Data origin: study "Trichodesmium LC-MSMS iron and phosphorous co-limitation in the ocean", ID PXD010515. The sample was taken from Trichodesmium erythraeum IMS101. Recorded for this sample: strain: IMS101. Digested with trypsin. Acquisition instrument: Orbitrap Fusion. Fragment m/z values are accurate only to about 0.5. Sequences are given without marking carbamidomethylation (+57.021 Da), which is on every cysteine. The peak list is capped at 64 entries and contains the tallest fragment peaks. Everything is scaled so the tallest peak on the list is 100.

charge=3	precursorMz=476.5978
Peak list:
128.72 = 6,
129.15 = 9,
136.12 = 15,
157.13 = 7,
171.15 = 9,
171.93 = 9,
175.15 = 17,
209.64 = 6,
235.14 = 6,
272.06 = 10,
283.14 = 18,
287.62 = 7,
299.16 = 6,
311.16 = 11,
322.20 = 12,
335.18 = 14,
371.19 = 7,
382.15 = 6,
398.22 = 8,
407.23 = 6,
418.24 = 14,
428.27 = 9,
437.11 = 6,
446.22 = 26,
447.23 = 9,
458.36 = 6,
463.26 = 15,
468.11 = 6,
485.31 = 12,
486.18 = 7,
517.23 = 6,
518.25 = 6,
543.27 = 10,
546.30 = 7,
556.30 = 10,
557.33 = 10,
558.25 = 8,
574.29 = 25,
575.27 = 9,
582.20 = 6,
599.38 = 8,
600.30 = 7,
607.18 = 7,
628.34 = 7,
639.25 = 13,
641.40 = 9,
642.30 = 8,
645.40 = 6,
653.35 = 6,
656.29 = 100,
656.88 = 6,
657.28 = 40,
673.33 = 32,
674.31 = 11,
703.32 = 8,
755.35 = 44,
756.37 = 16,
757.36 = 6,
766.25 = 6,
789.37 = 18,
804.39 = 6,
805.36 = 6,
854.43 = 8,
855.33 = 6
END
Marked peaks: y1 +R (175.15) | y2 +F (322.20) | y3 +Y (485.31) | y4 +N (599.38) | y5 +G (656.29) | y6 +V (755.35) | y7 +V (854.43) | b4 (446.22) | b5 +Q (574.29) | b5(2+) (287.62) | b6 +V (673.33) | y1-18 (157.13) | y4-17 (582.20) | y5-17 (639.25) | b5-18 (556.30) | b5-17 (557.33) | b9-18(2+) (463.26) | a4 (418.24) | a5 (546.30) | imm Y (136.12) | b4 iso1 (447.23) | b5 iso1 (575.27) | b6 iso1 (674.31) | y6 iso1 (756.37)
Shortlist:
#1 KFGIQVVGNYFR - 99%
Formula: C68H102N18O16
Calculated mass: 1426.7721 Da
Precursor mass error: -0.4 ppm
Share of listed intensity explained: 55%
Source protein: Fumarate reductase iron-sulfur subunit (Tery_3726, Q10Y92)
Position in protein: 282-293
Species: Trichodesmium erythraeum
Order not fixed by the main ion series: K1-I4